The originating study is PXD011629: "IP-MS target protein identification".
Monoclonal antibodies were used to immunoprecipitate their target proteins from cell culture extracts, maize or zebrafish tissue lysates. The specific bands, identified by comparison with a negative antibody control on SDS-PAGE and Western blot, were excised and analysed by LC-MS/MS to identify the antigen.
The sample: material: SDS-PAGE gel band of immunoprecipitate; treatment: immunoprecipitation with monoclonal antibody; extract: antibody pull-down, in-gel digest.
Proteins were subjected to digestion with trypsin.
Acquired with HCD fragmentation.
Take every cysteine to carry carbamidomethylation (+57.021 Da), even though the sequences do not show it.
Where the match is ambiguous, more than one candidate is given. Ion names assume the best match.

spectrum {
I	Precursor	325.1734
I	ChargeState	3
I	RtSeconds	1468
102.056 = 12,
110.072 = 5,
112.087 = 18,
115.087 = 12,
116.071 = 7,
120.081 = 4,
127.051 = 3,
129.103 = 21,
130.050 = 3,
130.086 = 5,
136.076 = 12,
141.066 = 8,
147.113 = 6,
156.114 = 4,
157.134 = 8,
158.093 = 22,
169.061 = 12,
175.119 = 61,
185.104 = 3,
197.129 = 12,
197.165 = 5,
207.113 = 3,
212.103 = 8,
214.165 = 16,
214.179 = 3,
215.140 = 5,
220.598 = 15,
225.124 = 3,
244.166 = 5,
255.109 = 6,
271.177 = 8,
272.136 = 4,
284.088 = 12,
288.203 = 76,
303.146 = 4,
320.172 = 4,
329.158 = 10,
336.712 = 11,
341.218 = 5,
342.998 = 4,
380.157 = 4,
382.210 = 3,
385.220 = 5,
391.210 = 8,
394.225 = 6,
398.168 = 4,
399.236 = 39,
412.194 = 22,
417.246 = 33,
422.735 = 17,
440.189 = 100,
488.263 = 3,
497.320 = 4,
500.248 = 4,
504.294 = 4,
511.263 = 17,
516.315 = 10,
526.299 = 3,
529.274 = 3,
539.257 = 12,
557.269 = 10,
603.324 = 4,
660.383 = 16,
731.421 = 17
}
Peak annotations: 175.12 = y1 | 288.20 = y2 | 417.25 = y3 | 516.32 = y4 | 336.71 = y5++ | 394.23 = y6++ | 422.74 = y7++ | 557.27 = b5 | 158.09 = y1-NH3 | 271.18 = y2-NH3 | 399.24 = y3-H2O | 385.22 = y6-H2O++ | 169.06 = b2-H2O | 284.09 = b3-H2O | 440.19 = b4-H2O | 220.60 = b4-H2O++ | 539.26 = b5-H2O | 102.06 = a1 | 529.27 = a5 | 272.14 = int DR | 329.16 = int GDR | 500.25 = int DRVE | 112.09 = imm. R-NH3
Possible sequences:
1. EGDRVEIR: 99%
Modifications: none
Calculated monoisotopic mass: 972.4989 Da
Precursor error: -0.5 ppm
Share of listed intensity explained: 63%
Bonds covered: 7 of 7
Protein match: Cell surface glycoprotein MUC18 (MCAM, P43121)
Location: 264-271
Neutral mass: 972.498 Da
Order not shown by the fragments: none
Likely co-fragmented peptide: KLAYRPPK, 3+, precursor 324.87. Ions: 147.11 = y1 | 244.17 = y2 | 341.22 = y3 | 497.32 = y4 | 660.38 = y5 | 731.42 = y6